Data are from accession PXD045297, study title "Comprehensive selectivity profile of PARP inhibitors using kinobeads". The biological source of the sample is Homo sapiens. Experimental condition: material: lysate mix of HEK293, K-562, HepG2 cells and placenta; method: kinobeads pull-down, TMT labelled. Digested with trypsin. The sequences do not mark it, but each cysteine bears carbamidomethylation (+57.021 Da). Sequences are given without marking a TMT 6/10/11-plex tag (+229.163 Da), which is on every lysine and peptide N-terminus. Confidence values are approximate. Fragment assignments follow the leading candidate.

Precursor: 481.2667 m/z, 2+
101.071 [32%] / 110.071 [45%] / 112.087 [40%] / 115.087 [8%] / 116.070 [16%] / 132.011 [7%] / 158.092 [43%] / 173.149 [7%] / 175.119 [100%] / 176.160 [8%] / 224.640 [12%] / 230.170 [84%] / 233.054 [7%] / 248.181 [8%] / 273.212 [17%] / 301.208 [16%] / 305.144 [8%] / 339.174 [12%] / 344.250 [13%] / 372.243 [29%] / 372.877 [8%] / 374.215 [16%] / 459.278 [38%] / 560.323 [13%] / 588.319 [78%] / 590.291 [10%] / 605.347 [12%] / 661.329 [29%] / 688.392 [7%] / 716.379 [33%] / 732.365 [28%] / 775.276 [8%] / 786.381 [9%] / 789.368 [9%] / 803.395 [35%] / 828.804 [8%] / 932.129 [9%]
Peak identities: 175.119 -> y1 +R | 374.215 -> y3 +QA | 590.291 -> y5 +SE | 661.329 -> y6 +A | 301.208 -> b1 +A | 372.243 -> b2 +A | 459.278 -> b3 +S | 588.319 -> b4 +E | 716.379 -> b5 +Q | 158.092 -> y1-NH3 | 273.212 -> a1 | 344.250 -> a2 | 560.323 -> a4 | 101.071 -> immonium Q | 112.087 -> immonium R-NH3 | 230.170 -> cleaved tag
Possible identities:
#1 AASEQAR (confidence 95%)
Chemical formula: C36[13C]4H69N12[15N]O14
Monoisotopic mass: 960.5191 Da
Error: -0.3 ppm
Explained intensity: 68%
Bond coverage: 6 of 6
Protein match: NF-kappa-B essential modulator (IKBKG, Q9Y6K9)
Location: 176-182
Taxon: Homo sapiens